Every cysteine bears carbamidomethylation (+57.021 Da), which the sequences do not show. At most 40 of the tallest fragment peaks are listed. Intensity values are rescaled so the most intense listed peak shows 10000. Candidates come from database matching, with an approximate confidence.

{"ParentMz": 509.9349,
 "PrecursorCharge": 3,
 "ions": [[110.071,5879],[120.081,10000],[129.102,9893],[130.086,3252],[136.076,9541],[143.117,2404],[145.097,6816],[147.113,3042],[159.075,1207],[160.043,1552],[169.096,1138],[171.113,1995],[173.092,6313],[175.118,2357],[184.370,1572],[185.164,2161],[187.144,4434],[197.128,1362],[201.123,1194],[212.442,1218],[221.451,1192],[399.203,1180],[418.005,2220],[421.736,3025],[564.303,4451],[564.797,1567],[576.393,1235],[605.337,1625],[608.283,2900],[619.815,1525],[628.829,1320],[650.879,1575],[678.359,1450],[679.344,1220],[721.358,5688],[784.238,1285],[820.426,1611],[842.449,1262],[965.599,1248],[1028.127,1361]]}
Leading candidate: TAVEN[+0.9840]GLHNVAFVR [likely, 65%] or another sequence or form [unlikely, 35%]
Precursor neutral mass: 1526.783 Da
Identified fragments: 110.071 immonium H | 120.081 immonium F | 145.097 a(2) | 173.092 b(2) | 175.118 y(1) | 421.736 y(7)++ | 564.303 y(10)++ | 619.815 y(11)-H2O++ | 628.829 y(11)++ | 678.359 y(12)++

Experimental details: In terms of species, the sample is from Flavobacterium johnsoniae. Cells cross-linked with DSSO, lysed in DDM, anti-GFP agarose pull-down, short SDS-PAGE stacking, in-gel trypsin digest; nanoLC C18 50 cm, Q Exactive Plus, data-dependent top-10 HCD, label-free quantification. Recorded for this sample: strain: CJ1827 (streptomycin-resistant derivative of ATCC 17061); material: cell lysate; medium: Casitone Yeast Extract (CYE); extract: anti-GFP co-immunoprecipitation after DSSO cross-linking. Digested with trypsin. Spectra from Q Exactive Plus. Multiply charged fragments may be listed at their singly charged m/z, since the data were charge-deconvoluted.